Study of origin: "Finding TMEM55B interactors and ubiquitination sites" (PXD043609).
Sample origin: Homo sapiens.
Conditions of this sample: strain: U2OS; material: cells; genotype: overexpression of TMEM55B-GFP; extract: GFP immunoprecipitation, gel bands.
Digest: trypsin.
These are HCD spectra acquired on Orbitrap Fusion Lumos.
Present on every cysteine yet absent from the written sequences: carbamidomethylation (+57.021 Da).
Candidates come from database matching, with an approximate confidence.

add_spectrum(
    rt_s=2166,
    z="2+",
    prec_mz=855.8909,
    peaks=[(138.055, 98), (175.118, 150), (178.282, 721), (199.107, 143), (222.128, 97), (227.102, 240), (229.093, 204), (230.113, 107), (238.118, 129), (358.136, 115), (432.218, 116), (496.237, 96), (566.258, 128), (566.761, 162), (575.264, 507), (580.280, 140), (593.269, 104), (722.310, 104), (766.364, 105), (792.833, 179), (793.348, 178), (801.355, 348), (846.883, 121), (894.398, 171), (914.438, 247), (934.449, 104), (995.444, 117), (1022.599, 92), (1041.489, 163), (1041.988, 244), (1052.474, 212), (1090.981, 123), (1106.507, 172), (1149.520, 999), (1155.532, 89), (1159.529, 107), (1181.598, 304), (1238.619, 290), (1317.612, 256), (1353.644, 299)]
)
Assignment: NNEDGPGLIMEEQHK
Estimated confidence: probable
Close rivals: none in contention
Modifications: none | Calculated mass: 1709.7679 Da | Cleavages seen: 6 of 14 | Stretches of unproven order: P6-L8, M10-K15
Peak assignments: 229.093 b2; 358.136 b3; 801.355 y6; 846.883 precursor-H2O^2; 914.438 y7; 1181.598 y10; 1238.619 y11; 1353.644 y12